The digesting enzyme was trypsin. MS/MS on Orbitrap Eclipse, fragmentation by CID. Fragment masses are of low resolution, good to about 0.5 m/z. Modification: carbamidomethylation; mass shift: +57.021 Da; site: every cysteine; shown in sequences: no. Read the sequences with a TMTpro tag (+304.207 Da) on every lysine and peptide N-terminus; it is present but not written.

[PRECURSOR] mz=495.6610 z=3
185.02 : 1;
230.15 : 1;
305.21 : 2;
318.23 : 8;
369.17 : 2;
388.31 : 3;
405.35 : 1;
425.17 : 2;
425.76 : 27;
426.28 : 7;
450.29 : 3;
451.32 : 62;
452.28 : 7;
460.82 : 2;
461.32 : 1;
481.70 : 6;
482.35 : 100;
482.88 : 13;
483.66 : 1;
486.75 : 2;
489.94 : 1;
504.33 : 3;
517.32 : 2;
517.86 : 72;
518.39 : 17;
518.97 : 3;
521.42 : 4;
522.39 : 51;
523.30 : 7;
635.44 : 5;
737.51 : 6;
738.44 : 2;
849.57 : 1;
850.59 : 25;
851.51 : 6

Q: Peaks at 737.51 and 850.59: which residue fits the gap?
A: Measured gap 113.08 versus residue mass 113.08: a match to leucine or isoleucine (L/I).

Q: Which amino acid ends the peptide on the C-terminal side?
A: Lysine (K).

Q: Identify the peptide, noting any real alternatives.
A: VIYGLLAK - 99%

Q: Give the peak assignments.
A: 318.23 is y3²⁺, 425.76 is b5²⁺, 451.32 is y1, 452.28 is y1 iso1, 482.35 is b6²⁺, 504.33 is y2-H2O, 517.86 is b7²⁺, 522.39 is y2, 523.30 is y2 iso1, 635.44 is y3, 737.51 is b4, 738.44 is b4 iso1, 850.59 is b5, 851.51 is b5 iso1

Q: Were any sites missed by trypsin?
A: Count: 0.